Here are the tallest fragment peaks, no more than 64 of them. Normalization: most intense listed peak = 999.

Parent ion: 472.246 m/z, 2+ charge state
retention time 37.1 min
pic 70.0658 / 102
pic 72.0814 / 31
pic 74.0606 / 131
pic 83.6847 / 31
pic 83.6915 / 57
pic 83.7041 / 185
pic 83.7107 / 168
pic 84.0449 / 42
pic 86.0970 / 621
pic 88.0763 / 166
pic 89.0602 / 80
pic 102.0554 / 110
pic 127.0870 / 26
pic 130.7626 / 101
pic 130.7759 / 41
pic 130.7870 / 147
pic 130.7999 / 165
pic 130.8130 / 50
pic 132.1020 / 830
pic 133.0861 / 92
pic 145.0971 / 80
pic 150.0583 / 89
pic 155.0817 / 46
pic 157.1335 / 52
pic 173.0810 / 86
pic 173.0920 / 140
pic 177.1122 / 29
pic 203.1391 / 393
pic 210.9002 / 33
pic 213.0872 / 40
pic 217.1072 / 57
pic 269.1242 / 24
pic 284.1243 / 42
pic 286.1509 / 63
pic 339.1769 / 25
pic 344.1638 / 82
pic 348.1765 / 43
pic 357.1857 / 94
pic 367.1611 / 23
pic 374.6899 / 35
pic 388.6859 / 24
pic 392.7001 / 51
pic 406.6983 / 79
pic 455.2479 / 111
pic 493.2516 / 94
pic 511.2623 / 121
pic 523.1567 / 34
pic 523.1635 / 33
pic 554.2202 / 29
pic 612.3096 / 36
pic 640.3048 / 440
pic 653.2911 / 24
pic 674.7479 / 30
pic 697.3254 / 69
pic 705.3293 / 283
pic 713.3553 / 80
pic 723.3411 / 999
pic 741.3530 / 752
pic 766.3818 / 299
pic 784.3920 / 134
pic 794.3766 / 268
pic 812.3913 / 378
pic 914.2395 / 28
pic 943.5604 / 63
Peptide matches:
1. ERAPGETAL [99%]
Modified residues: none
Bond coverage: 6 of 8
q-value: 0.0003
From protein: E3 ubiquitin-protein ligase HECTD1 (HECTD1, Q9ULT8)
Position in protein: 1004-1012
Protein's organism: Homo sapiens
Assignments: b7-18 = 723.3411, y1 = 132.1020, b7 = 741.3530, immonium L/I = 86.0970, b6 = 640.3048, y2 = 203.1391, b8 = 812.3913, b8-18 = 794.3766, int(TA) = 173.0920, a8 = 784.3920, immonium T = 74.0606, b5 = 511.2623, a1 = 102.0554, immonium P = 70.0658, b5-18 = 493.2516, b3 = 357.1857, int(TA-28) = 145.0971, a7 = 713.3553, b8(2+) = 406.6983, b2 = 286.1509, int(PG) = 155.0817, immonium E-18 = 84.0449, int(PGE) = 284.1243, a6 = 612.3096, int(PG-28) = 127.0870, b3-18 = 339.1769, b2-17 = 269.1242

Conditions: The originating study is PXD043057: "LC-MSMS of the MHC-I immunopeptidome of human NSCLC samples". The sample analysed here came from Homo sapiens. Sample details: material: lung tumor tissue; clinical group: non-small cell lung carcinoma; extract: MHC class I immunoprecipitation (W6/32), eluted peptides. The peptides were measured without protease digestion. Instrument: orbitrap.